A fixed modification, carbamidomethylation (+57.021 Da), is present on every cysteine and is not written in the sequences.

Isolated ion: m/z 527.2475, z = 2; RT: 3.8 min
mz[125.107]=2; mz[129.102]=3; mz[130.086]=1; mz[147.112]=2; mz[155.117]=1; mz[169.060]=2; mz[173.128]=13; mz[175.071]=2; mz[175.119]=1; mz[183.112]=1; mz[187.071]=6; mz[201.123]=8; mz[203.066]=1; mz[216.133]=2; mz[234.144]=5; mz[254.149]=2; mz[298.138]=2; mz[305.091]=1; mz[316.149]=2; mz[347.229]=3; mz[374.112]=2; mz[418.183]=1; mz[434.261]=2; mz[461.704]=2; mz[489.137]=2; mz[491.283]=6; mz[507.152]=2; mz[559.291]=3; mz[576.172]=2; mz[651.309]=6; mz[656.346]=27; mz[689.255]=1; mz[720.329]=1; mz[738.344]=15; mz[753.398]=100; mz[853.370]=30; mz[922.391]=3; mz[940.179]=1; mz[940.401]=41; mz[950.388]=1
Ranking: {"LSDSCGSISK": 0.99}
Precursor error: -0.4 ppm
Bond coverage: 9 of 9
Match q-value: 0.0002
Peak labels:
mz[125.107]=2 <?>; mz[129.102]=3 <y1-H2O>; mz[130.086]=1 <y1-NH3>; mz[147.112]=2 <y1>; mz[155.117]=1 <?>; mz[169.060]=2 <?>; mz[173.128]=13 <a2>; mz[175.071]=2 <internal SD-CO>; mz[175.119]=1 <?>; mz[183.112]=1 <b2-H2O>; mz[187.071]=6 <?>; mz[201.123]=8 <b2>; mz[203.066]=1 <internal SD>; mz[216.133]=2 <y2-H2O>; mz[234.144]=5 <y2>; mz[254.149]=2 <?>; mz[298.138]=2 <b3-H2O>; mz[305.091]=1 <internal SCG>; mz[316.149]=2 <b3>; mz[347.229]=3 <y3>; mz[374.112]=2 <?>; mz[418.183]=1 <y8-H2O++>; mz[434.261]=2 <y4>; mz[461.704]=2 <y9-H2O++>; mz[489.137]=2 <?>; mz[491.283]=6 <y5>; mz[507.152]=2 <?>; mz[559.291]=3 <?>; mz[576.172]=2 <?>; mz[651.309]=6 <y6>; mz[656.346]=27 <?>; mz[689.255]=1 <b7-H2O>; mz[720.329]=1 <y7-H2O>; mz[738.344]=15 <y7>; mz[753.398]=100 <?>; mz[853.370]=30 <y8>; mz[922.391]=3 <y9-H2O>; mz[940.179]=1 <?>; mz[940.401]=41 <y9>; mz[950.388]=1 <?>

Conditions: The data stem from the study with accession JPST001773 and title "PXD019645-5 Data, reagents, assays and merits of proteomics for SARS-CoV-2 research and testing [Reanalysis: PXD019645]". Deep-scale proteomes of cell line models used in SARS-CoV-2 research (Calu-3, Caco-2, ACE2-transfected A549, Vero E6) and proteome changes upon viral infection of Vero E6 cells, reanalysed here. The digest was prepared with trypsin. Instrument | Orbitrap Fusion Lumos.